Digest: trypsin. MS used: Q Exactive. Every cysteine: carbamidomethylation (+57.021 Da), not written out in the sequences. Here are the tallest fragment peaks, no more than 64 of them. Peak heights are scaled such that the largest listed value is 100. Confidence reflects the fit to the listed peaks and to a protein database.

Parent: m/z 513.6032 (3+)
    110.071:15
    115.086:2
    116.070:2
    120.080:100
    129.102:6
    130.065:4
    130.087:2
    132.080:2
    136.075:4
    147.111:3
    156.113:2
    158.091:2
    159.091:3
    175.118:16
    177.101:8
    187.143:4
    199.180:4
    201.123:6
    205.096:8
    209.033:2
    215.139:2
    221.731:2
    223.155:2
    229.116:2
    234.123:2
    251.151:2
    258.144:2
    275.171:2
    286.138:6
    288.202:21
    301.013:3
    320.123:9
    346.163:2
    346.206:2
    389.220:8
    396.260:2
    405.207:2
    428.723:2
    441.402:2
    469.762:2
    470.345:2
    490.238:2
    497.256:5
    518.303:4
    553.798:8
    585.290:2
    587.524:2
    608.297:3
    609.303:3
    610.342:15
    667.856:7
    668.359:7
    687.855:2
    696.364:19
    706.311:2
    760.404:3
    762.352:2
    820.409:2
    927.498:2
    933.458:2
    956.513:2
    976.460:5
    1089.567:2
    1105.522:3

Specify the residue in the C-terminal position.
Arginine, R.

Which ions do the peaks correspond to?
m/z 175.118: y(1)
m/z 288.202: y(2)
m/z 389.220: y(6)^2
m/z 497.256: y(8)^2
m/z 553.798: y(9)^2
m/z 610.342: y(10)^2
m/z 667.856: y(11)^2
m/z 696.364: y(12)^2
m/z 205.096: b(2)
m/z 320.123: b(3)
m/z 158.091: y(1)-17
m/z 760.404: y(6)-17
m/z 1089.567: y(9)-17
m/z 687.855: y(12)-17^2
m/z 1105.522: b(10)-17
m/z 177.101: a(2)
m/z 201.123: int. LS
m/z 229.116: int. DL
m/z 286.138: int. GDL
m/z 490.238: int. EGRF
m/z 120.080: immonium F
m/z 668.359: y(11)^2 M+1

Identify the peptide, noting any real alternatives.
FGDLLSEGRFELR, probability 99%
Probable co-eluting peptide: HHAPYGVFEGMTIFDAGAK (4+, m/z 512.75): y(1) 147.111, y(3) 275.171, b(3) 346.163, y(4) 346.206, y(6) 608.297